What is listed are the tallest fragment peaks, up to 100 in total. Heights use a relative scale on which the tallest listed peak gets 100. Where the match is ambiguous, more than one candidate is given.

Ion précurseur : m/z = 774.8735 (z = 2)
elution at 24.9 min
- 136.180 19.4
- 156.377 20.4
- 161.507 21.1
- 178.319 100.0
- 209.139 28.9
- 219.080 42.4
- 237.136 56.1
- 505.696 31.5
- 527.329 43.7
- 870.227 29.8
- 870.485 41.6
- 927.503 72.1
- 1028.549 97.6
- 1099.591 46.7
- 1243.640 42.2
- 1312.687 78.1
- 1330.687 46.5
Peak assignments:
y11: 1028.549
y10: 927.503
y12: 1099.591
y15: 1330.687
y5: 527.329
b2: 219.080
y14: 1243.640
y9: 870.485
What it could be:
* M[Oxidation]ASGSATGGTANPAIAR	fairly high, 90%
Mods: oxidation on M1; Monoisotopic mass: 1547.7362 Da; Share of listed intensity explained: 53%; Measured neutral mass: 1547.732 Da; Order not shown by the fragments: M1-A2, G4-S5, G9-N12, P13-R17

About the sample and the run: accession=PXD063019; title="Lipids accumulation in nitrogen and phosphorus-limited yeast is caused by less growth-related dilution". Organisms in this study: Yarrowia lipolytica and Rhodotorula toruloides. Sample details: strain: IFO0880; material: cells; method: label-free data-dependent acquisition, Orbitrap Fusion Lumos. Digestion was done with trypsin. Tandem mass spectra were obtained by HCD.